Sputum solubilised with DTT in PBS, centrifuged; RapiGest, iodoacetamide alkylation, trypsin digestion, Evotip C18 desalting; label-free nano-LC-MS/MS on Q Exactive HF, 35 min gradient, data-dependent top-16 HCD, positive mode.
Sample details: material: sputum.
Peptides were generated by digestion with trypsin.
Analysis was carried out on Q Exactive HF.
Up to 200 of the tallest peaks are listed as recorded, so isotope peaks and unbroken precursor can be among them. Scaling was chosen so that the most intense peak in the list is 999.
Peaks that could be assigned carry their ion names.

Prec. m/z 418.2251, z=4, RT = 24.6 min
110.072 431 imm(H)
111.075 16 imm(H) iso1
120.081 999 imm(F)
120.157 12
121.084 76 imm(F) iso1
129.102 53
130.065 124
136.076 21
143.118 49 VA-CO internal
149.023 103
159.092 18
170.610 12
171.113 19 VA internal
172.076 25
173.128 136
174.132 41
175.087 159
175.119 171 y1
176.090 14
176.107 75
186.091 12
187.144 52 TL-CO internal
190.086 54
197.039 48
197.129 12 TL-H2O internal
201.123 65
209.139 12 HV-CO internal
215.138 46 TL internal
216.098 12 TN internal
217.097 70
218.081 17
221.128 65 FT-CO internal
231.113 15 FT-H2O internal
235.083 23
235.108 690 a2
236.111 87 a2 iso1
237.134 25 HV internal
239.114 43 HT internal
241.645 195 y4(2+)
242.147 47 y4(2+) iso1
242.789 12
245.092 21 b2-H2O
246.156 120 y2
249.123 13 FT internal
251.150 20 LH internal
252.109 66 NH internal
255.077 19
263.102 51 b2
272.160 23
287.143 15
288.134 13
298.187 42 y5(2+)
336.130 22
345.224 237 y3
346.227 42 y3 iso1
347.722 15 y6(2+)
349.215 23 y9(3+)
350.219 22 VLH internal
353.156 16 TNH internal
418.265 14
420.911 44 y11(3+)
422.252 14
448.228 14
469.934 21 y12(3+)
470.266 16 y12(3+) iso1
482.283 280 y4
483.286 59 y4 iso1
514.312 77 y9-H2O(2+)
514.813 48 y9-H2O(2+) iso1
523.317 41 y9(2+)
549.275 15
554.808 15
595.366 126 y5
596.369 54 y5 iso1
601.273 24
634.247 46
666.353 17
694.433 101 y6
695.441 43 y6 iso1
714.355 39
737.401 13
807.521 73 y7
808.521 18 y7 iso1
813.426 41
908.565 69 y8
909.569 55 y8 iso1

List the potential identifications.
DFFTNHTLVLHVAR
Certainty: 99%
Next best: n/a

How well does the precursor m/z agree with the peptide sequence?
m/z calculated: 418.2257. Resulting error: -1.4 ppm.